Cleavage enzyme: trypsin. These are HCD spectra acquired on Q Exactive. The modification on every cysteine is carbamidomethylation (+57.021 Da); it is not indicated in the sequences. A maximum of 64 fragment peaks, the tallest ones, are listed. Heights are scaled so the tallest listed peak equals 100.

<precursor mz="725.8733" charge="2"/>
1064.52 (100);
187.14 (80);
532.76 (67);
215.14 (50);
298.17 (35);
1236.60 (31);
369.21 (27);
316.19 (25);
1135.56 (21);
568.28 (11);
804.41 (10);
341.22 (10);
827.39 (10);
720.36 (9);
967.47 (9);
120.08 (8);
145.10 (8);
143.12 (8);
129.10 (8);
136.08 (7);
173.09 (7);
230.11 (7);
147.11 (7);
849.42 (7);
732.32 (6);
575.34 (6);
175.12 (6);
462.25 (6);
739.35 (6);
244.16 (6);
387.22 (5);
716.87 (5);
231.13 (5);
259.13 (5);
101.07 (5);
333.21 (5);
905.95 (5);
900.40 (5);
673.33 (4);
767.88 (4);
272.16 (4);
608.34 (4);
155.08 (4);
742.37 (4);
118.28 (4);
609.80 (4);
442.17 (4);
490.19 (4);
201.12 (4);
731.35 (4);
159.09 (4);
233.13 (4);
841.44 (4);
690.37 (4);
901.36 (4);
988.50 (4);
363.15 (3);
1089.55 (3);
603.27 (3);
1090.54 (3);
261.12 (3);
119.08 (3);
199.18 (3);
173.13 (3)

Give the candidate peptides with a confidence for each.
{"TLTAPYNDLESVK": 0.99}

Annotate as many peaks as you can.
129.10 (y1-18); 136.08 (imm(Y)); 145.10 (TA-28 internal); 147.11 (y1); 155.08 (TA-18 internal); 173.09 (TA internal); 187.14 (a2); 215.14 (b2); 233.13 (PY-28 internal); 261.12 (PY internal); 298.17 (b3-18); 316.19 (b3); 333.21 (y3); 369.21 (b4-18); 387.22 (b4); 462.25 (y4); 490.19 (PYND internal); 532.76 (y9^2); 568.28 (y10^2); 575.34 (y5); 603.27 (PYNDL internal); 609.80 (y11-18^2); 690.37 (y6); 716.87 (parent-18^2); 732.32 (PYNDLE internal); 804.41 (y7); 967.47 (y8); 1064.52 (y9); 1135.56 (y10); 1236.60 (y11)

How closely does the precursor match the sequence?
That is an error of -2.1 ppm, since the calculated m/z is 725.8748.

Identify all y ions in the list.
y1, y3, y4, y5, y6, y7, y8, y9, y10 and y11.